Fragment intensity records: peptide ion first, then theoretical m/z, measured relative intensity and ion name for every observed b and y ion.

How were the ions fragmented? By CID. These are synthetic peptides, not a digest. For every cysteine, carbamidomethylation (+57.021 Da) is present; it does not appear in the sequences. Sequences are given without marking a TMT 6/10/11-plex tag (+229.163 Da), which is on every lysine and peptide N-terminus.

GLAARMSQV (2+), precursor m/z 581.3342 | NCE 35
246.14 <3.85> y2, 287.19 <7.69> b1,
349.73 <19.23> b5(2+), 400.28 <15.38> b2,
458.77 <34.62> b7(2+), 471.31 <15.38> b3,
522.79 <100.00> b8(2+), 542.35 <15.38> b4,
691.36 <7.69> y6, 762.39 <15.38> y7,
875.48 <7.69> y8, 916.52 <7.69> b7

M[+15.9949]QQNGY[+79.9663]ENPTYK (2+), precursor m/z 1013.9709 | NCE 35
376.28 <62.01> y1, 377.21 <11.00> b1,
490.77 <2.00> y6(2+), 505.26 <7.00> b2,
539.34 <34.01> y2, 612.28 <1.00> y7(2+),
633.32 <11.00> b3, 640.39 <8.00> y3,
737.44 <100.00> y4, 747.37 <13.00> b4,
761.84 <3.00> y10(2+), 804.39 <8.00> b5,
825.87 <4.00> y11(2+), 851.48 <45.00> y5,
980.53 <27.00> y6, 1047.42 <9.00> b6,
1176.46 <17.00> b7, 1223.55 <5.00> y7,
1280.58 <27.00> y8, 1290.50 <43.99> b8,
1387.56 <4.00> b9, 1394.62 <20.00> y9,
1488.60 <6.00> b10, 1650.74 <3.00> y11,
1651.67 <14.00> b11

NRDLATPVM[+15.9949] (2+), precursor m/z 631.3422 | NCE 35
362.17 <50.00> y3, 450.76 <21.42> b6(2+),
463.22 <14.28> y4, 499.29 <7.14> b7(2+),
548.82 <100.00> b8(2+), 615.34 <64.31> b3,
647.34 <14.28> y6, 799.46 <14.28> b5,
900.51 <50.00> b6, 1096.63 <21.42> b8

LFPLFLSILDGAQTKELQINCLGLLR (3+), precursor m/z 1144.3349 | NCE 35
343.25 <6.00> b1, 458.31 <3.00> y4,
490.32 <22.00> b2, 543.81 <1.00> y9(2+),
571.39 <4.00> y5, 587.38 <3.00> b3,
700.46 <9.00> b4, 731.42 <3.00> y6,
843.50 <5.00> y12(2+), 845.47 <14.00> y7,
847.53 <12.00> b5, 894.02 <3.00> y13(2+),
958.55 <11.00> y8, 960.61 <13.00> b6,
993.57 <5.00> y15(2+), 1022.08 <98.00> y16(2+),
1047.64 <9.00> b7, 1052.13 <8.00> b15(2+),
1079.60 <25.00> y17(2+), 1086.61 <13.00> y9,
1116.66 <22.00> b16(2+), 1136.14 <3.00> y18(2+),
1160.73 <4.00> b8, 1173.20 <16.00> b17(2+),
1192.68 <7.00> y19(2+), 1199.69 <13.00> y10,
1236.20 <18.01> y20(2+), 1237.23 <16.00> b18(2+),
1273.81 <8.00> b9, 1292.74 <14.00> y21(2+),
1293.77 <16.00> b19(2+), 1328.74 <9.00> y11,
1350.79 <6.00> b20(2+), 1366.27 <13.00> y22(2+),
1388.84 <50.00> b10, 1422.81 <6.00> y23(2+),
1430.81 <2.00> b21(2+), 1445.86 <3.00> b11,
1471.34 <100.00> y24(2+), 1487.35 <4.00> b22(2+),
1515.86 <3.00> b23(2+), 1516.90 <5.00> b12,
1544.88 <56.01> y25(2+), 1572.40 <3.00> b24(2+),
1628.94 <14.00> b25(2+), 1644.96 <2.00> b13,
1685.99 <4.00> y12, 1746.00 <2.00> b14,
1787.04 <3.00> y13, 1915.10 <2.00> y14,
1986.14 <2.00> y15

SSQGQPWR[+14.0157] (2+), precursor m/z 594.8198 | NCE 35
189.13 <26.00> y1, 300.67 <1.00> y4(2+),
317.20 <16.00> b1, 329.18 <1.00> y5(2+),
375.21 <5.00> y2, 393.21 <2.00> y6(2+),
404.23 <10.00> b2, 436.72 <2.00> y7(2+),
472.27 <25.00> y3, 532.29 <46.00> b3,
589.31 <11.00> b4, 657.35 <15.00> y5,
717.37 <100.00> b5, 785.41 <8.00> y6,
814.43 <6.00> b6, 872.44 <33.01> y7,
1000.50 <48.00> b7

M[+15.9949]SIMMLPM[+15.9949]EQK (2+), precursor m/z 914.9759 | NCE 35
376.28 <16.66> y1, 504.33 <33.33> y2,
577.32 <16.66> b3, 708.36 <16.66> b4,
839.40 <83.35> b5, 877.47 <100.00> y5,
952.49 <83.35> b6, 990.55 <33.33> y6,
1121.59 <16.66> y7, 1252.63 <33.33> y8

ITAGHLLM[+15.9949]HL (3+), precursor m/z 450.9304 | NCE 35
132.10 <1.00> y1, 269.16 <10.00> y2,
321.69 <2.00> y5(2+), 343.25 <3.00> b1,
355.21 <100.00> b5(2+), 390.22 <9.00> y6(2+),
411.76 <28.00> b6(2+), 416.20 <9.00> y3,
418.73 <16.00> y7(2+), 444.30 <2.00> b2,
454.24 <1.00> y8(2+), 468.30 <13.00> b7(2+),
504.77 <1.00> y9(2+), 515.34 <8.00> b3,
529.28 <28.00> y4, 541.82 <23.00> b8(2+),
572.36 <48.00> b4, 610.34 <71.00> b9(2+),
642.36 <30.00> y5, 709.42 <10.00> b5,
822.50 <1.00> b6, 935.59 <2.00> b7,
1082.62 <1.00> b8

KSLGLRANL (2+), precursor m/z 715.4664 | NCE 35
317.18 <2.00> y3, 422.79 <2.00> b4(2+),
473.28 <2.00> y4, 479.33 <2.00> b5(2+),
557.38 <24.00> b6(2+), 586.37 <2.00> y5,
587.43 <11.00> b1, 592.90 <7.00> b7(2+),
643.39 <7.00> y6, 649.92 <100.00> b8(2+),
674.46 <4.00> b2, 756.47 <3.00> y7,
787.54 <4.00> b3, 843.50 <14.00> y8,
844.57 <5.00> b4, 957.65 <3.00> b5,
1113.75 <3.00> b6